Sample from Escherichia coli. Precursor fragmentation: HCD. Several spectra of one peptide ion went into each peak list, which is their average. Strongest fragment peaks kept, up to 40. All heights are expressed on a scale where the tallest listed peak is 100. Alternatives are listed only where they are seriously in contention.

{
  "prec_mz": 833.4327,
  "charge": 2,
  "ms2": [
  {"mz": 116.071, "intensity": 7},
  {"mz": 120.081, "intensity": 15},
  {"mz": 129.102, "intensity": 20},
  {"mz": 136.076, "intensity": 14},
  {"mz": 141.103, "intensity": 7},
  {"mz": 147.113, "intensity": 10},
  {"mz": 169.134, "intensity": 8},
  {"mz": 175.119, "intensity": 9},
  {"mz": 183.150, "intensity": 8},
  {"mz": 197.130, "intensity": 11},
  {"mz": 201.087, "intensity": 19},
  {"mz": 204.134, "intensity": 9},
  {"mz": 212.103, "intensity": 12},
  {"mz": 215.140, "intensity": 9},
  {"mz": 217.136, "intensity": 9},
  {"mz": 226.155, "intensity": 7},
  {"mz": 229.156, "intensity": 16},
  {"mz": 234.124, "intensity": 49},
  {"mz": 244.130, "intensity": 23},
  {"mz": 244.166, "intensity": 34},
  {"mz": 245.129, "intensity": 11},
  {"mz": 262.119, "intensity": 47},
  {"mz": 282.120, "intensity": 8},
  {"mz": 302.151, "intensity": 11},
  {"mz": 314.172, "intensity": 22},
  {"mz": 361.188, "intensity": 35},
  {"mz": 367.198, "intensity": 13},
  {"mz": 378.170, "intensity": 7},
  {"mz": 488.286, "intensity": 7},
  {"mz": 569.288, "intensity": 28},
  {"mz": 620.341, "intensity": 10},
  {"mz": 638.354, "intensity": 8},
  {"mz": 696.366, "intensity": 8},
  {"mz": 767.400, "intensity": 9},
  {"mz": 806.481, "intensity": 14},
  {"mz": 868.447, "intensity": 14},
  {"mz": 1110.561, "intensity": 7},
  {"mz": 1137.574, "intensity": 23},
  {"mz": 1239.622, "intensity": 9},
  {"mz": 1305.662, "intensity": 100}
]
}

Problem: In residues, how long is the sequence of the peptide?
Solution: 15 amino acid residues.

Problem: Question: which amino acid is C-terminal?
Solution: Lysine, symbol K.

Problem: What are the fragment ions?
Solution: y1 at 147.11 | y2 at 204.13 | y3 at 367.20 | y7 at 767.40 | y8 at 868.45 | y10 at 1110.56 | y11 at 1239.62 | b2 at 201.09 | b3 at 314.17 | y1-H2O at 129.10 | imm Y at 136.08

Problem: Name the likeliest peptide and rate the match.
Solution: {"AELLEELTGTEIYGK": "99%"}

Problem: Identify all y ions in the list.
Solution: y1, y2, y3, y7, y8, y10 and y11.

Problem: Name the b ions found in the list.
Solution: b2 and b3.

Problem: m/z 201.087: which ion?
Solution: mz=201.087; ion=b2; description=the first 2 residues (AE), charge 1+